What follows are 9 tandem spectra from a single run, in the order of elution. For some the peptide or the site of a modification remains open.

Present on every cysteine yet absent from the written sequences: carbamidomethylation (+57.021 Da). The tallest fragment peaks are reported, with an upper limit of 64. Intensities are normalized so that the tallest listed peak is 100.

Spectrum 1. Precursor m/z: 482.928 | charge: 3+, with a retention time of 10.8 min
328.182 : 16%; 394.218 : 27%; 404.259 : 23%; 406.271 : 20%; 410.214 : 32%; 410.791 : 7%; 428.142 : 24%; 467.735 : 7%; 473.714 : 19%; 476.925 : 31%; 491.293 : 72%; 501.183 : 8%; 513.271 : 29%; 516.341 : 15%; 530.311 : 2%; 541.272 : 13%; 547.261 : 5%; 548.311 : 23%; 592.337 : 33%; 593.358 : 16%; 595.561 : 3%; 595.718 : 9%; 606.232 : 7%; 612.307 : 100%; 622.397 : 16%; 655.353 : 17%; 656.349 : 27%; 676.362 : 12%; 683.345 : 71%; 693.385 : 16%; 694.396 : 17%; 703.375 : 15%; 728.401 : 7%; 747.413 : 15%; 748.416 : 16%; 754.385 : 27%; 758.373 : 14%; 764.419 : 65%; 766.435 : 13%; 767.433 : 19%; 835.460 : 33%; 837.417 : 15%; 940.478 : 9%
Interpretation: RPASEAAATTSTKR
Chance of being right: 99%
Explained intensity: 58%
Neutral mass: 1445.762 Da
Peaks accounted for:
404.259,y3 +TKR
491.293,y4 +S
592.337,y5 +T
693.385,y6 +T
764.419,y7 +A
835.460,y8 +A
541.272,b5
612.307,b6 +A
683.345,b7 +A
754.385,b8 +A
676.362,y6-NH3
394.218,b4-H2O
837.417,b9-H2O
655.353,a7
476.925,precursor-H2O+++

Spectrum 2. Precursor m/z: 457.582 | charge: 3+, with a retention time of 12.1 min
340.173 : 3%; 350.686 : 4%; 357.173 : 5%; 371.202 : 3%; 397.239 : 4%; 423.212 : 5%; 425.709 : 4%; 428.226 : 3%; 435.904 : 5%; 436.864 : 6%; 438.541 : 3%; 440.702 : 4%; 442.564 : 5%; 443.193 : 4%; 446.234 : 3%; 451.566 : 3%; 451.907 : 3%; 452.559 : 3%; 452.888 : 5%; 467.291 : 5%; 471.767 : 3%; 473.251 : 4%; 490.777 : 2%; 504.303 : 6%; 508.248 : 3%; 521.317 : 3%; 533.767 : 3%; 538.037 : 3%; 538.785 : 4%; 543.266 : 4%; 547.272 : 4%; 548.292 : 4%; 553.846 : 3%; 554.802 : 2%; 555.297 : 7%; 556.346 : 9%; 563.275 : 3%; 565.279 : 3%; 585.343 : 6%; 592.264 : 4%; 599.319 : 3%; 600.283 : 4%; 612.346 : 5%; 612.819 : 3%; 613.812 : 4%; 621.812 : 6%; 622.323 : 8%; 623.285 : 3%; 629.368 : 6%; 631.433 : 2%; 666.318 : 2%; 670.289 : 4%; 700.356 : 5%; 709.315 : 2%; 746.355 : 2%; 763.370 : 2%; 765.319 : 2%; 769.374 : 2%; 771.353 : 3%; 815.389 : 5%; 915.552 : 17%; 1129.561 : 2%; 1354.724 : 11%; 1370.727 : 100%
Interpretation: KLGGTVDDTHTVK
Chance of being right: 90%
Explained intensity: 42%
Neutral mass: 1369.724 Da
Peaks accounted for:
585.343,y5
700.356,y6 +D
350.686,y6++
815.389,y7 +D
508.248,y9++ +TV
1129.561,y11 +GG
565.279,y11++
621.812,y12++ +L
556.346,b6
563.275,b11++
612.819,b12++ +V
769.374,b8-NH3
451.907,precursor-NH3+++
1370.727,precursor

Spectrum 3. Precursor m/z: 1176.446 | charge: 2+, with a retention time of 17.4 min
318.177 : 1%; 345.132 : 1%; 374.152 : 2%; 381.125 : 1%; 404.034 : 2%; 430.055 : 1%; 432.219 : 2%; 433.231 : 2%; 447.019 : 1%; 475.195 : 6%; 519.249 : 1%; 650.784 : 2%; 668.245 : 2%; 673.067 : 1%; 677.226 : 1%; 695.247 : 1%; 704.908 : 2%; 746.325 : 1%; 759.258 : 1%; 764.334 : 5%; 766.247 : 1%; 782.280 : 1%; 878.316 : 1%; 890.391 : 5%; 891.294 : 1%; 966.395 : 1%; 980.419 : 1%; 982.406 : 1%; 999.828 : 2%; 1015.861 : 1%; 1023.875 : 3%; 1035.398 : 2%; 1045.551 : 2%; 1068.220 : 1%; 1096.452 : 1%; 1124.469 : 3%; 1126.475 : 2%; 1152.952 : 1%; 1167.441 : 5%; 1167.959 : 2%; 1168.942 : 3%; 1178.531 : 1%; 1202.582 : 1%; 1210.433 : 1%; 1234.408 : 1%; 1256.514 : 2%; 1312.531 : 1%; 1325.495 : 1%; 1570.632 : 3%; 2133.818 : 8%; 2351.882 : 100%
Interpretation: SMSGGMSGSEEGMSGSEGGMSGGGGGK
Chance of being right: 90%
Explained intensity: 70%
Neutral mass: 2350.877 Da
Peaks accounted for:
318.177,y4
432.219,y6 +GG
519.249,y7 +S
764.334,y10 +GGM
980.419,y12 +SE
1124.469,y14 +SG
1312.531,y16 +GM
1570.632,y18 +EE
1023.875,y24++
2133.818,y25 +S
695.247,b8
782.280,b9 +S
746.325,y10-H2O
677.226,b8-H2O
1210.433,b13-H2O
1167.441,precursor-H2O++
2351.882,precursor

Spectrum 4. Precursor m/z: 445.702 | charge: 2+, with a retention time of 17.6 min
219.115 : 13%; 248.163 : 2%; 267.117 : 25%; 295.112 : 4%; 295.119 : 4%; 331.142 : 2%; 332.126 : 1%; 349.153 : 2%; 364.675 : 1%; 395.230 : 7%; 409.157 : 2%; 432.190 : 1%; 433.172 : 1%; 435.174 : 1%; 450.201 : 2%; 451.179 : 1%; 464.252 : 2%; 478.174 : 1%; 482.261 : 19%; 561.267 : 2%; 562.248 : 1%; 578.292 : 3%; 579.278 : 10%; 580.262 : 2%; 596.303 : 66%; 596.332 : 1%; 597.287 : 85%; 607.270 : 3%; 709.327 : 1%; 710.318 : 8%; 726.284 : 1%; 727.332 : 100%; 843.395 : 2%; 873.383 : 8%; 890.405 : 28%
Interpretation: YMNSFTK
Chance of being right: 90%
Explained intensity: 69%
Neutral mass: 889.389 Da
Peaks accounted for:
248.163,y2 +TK
395.230,y3 +F
482.261,y4 +S
596.303,y5 +N
727.332,y6 +M
295.112,b2 +YM
409.157,b3 +N
464.252,y4-H2O
578.292,y5-H2O
579.278,y5-NH3
709.327,y6-H2O
710.318,y6-NH3
478.174,b4-H2O
726.284,b6-H2O
267.117,a2
890.405,precursor
331.142,internal-NSF-H2O
349.153,internal-NSF
450.201,internal-NSFT

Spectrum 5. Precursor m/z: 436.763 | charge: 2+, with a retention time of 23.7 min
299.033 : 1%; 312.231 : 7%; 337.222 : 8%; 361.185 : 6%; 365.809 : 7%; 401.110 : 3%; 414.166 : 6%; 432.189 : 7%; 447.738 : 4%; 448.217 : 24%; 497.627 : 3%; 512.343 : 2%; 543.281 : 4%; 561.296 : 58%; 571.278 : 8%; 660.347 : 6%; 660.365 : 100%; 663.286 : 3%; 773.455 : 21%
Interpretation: LVVLWDK
Chance of being right: 80%
Neutral mass: 871.511 Da
Peaks accounted for:
448.217,y3 +WDK
561.296,y4 +L
660.365,y5 +V
312.231,b3 +LVV

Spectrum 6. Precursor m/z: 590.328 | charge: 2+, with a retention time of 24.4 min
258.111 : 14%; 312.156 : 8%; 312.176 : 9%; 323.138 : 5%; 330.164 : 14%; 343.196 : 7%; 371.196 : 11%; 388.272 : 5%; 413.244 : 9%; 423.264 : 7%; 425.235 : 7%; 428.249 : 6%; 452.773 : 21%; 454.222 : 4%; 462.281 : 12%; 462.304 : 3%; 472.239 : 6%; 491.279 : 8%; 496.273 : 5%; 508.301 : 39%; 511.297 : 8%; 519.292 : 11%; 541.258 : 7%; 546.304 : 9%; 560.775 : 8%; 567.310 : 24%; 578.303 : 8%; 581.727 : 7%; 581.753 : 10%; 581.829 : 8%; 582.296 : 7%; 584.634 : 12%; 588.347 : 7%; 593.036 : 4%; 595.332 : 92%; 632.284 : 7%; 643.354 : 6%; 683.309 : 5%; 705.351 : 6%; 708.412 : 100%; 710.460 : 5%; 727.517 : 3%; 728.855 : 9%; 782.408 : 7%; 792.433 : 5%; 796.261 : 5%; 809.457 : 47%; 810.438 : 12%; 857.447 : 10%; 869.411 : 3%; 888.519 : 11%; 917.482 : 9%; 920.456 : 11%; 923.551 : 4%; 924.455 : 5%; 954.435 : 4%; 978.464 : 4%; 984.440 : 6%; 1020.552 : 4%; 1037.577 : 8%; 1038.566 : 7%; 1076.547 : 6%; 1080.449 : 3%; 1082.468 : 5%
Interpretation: AADLTISPVHR
Chance of being right: 99%
Explained intensity: 61%
Neutral mass: 1178.641 Da
Peaks accounted for:
312.176,y2 +HR
508.301,y4 +PV
595.332,y5 +S
708.412,y6 +I
809.457,y7 +T
1037.577,y9 +DL
519.292,y9++
258.111,b3 +AAD
371.196,b4 +L
472.239,b5 +T
491.279,y4-NH3
578.303,y5-NH3
792.433,y7-NH3
452.773,y8-H2O++
1020.552,y9-NH3
546.304,y10-NH3++
454.222,b5-H2O
567.310,b6-H2O
343.196,a4
312.156,internal-DLT-H2O
330.164,internal-DLT

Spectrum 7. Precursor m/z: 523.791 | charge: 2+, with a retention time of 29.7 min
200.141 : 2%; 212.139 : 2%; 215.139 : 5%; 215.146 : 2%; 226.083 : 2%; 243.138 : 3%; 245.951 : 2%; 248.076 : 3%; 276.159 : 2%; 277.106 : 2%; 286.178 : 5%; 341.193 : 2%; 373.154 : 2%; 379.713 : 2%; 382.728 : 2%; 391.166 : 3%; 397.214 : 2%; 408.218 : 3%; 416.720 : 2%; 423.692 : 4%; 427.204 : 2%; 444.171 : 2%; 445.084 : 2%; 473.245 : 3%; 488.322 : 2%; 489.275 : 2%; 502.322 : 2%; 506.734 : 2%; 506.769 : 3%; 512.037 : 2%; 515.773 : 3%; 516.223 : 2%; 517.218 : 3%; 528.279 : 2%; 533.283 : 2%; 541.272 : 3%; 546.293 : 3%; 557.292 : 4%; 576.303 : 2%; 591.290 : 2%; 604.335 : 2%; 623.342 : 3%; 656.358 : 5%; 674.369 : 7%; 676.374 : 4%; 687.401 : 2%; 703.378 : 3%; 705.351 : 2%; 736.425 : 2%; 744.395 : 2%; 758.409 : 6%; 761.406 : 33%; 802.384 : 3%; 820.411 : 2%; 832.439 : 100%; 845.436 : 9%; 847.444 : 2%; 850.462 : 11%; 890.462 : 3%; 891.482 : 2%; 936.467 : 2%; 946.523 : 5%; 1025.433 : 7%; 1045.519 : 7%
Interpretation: TLASVDALEK
Chance of being right: 90%
Explained intensity: 51%
Neutral mass: 1045.567 Da
Peaks accounted for:
276.159,y2 +EK
674.369,y6
761.406,y7 +S
832.439,y8 +A
416.720,y8++
215.139,b2 +TL
286.178,b3 +A
557.292,y5-H2O
656.358,y6-H2O
408.218,y8-NH3++

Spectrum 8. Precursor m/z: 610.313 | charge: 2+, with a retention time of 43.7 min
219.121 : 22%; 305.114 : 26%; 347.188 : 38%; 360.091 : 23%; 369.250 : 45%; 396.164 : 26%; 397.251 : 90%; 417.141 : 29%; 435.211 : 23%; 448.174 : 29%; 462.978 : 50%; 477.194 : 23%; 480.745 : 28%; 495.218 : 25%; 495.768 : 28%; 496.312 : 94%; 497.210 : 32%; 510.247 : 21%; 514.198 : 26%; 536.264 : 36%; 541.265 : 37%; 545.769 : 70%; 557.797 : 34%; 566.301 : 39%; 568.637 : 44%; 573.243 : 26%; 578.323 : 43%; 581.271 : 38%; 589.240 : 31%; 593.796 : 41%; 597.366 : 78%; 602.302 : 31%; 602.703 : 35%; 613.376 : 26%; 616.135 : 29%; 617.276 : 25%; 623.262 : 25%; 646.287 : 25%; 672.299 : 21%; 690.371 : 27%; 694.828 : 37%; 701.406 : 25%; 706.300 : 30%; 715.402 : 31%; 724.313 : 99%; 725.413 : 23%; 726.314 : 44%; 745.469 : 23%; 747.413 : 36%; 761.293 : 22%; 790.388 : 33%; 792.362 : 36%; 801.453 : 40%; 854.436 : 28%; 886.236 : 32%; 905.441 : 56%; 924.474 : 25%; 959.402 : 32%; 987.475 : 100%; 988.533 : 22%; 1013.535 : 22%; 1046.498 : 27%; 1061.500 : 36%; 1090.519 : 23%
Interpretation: SPIVVTQM(ox)DTL
Chance of being right: 99%
Explained intensity: 31%
From protein: Subtilisin-like protease SBT1.6 (SBT1.6, O49607)
Neutral mass: 1218.611 Da
Peaks accounted for:
495.218,y4
623.262,y5 +Q
724.313,y6 +T
397.251,b4
496.312,b5 +V
597.366,b6 +T
725.413,b7 +Q
987.475,b9 +M(ox)D
477.194,y4-H2O
706.300,y6-H2O
905.441,y8-NH3
854.436,b8-H2O
369.250,a4

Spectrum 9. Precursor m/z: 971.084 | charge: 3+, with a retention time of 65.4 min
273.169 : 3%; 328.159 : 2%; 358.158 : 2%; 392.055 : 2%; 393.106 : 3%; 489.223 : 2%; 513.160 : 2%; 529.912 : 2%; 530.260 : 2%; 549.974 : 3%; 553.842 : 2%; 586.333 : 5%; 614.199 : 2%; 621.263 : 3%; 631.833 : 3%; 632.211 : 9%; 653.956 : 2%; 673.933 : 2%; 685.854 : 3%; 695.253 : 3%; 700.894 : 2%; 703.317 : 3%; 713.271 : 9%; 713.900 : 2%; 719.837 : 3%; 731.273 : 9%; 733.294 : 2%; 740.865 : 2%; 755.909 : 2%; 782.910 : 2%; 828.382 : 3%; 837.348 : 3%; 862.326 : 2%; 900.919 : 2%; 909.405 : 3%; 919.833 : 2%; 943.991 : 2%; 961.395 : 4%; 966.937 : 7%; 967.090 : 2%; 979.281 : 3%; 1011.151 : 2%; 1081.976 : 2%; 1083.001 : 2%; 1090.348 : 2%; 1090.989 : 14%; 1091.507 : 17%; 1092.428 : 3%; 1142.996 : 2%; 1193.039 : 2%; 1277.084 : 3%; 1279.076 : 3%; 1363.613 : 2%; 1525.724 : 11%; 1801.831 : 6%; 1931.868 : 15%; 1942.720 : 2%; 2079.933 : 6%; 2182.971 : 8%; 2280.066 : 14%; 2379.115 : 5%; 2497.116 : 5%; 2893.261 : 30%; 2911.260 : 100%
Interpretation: ADDGGDTVTFMFESPTQDKIADFEM(ox)K
Chance of being right: 90%
Explained intensity: 53%
From protein: Proliferating cellular nuclear antigen 1 (PCNA, Q9M7Q7)
Neutral mass: 2910.230 Da
Peaks accounted for:
719.837,y12++
1525.724,y13 +S
1801.831,y15 +FE
966.937,y16++ +M
2079.933,y17 +F
1090.989,y18++ +T
2280.066,y19 +V
1277.084,y22++ +GDT
632.211,b7
731.273,b8 +V
1081.976,y18-H2O++
513.160,b6-H2O
614.199,b7-H2O
713.271,b8-H2O
961.395,b10-H2O
1092.428,b11-H2O
2911.260,precursor

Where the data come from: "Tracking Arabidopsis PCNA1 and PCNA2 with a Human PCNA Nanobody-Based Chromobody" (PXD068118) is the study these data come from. Derived from Arabidopsis thaliana. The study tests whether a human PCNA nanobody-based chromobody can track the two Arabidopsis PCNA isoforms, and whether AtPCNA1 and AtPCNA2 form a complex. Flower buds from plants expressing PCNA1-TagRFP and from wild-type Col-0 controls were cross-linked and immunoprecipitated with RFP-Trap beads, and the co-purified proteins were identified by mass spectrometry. The sample: material: flower buds; genotype: pPCNA1-PCNA1-TagRFP expressing; treatment: pull-down with RFP-Trap; extract: formaldehyde cross-linked RFP-Trap immunoprecipitate. Protease: trypsin. The instrument used was timsTOF Pro 2.